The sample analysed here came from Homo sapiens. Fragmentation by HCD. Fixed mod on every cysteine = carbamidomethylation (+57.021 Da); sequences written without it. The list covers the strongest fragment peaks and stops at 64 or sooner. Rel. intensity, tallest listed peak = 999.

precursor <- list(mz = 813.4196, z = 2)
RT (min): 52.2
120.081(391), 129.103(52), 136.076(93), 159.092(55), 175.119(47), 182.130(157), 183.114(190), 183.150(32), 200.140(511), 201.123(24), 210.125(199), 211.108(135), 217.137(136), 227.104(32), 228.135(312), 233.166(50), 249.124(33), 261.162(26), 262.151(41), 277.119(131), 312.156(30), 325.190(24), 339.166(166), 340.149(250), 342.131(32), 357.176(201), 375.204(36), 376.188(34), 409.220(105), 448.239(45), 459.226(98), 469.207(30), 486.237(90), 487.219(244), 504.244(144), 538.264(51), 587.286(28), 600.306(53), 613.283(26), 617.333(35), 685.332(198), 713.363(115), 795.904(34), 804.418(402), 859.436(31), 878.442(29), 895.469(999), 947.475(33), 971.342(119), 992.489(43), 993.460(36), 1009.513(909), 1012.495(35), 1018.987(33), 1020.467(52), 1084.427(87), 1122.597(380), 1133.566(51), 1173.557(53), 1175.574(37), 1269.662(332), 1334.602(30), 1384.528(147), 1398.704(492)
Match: QVEFINPIFEFSR [99%]
PTMs: none | Calculated mass: 1624.8249 Da | Intensity explained: 80% | Backbone bonds with an ion: 10 of 12 | Measured neutral mass: 1624.825 Da
Peak labels: 120.081: Imm-F; 175.119: y1; 200.140: a2; 210.125: b2-H2O; 211.108: b2-NH3; 228.135: b2; 233.166: internal-FI-CO; 249.124: internal-EF-CO; 261.162: internal-FI; 262.151: y2; 277.119: internal-EF; 325.190: internal-INP; 339.166: b3-H2O; 340.149: b3-NH3; 357.176: b3; 375.204: internal-FIN; 376.188: internal-VEF; 409.220: y3; 448.239: y7++; 486.237: b4-H2O; 487.219: b4-NH3; 504.244: b4; 538.264: y4; 600.306: b5-NH3; 617.333: b5; 685.332: y5; 713.363: b6-H2O; 804.418: precursor-H2O++; 878.442: y7-NH3; 895.469: y7; 992.489: y8-NH3; 1009.513: y8; 1122.597: y9; 1269.662: y10; 1398.704: y11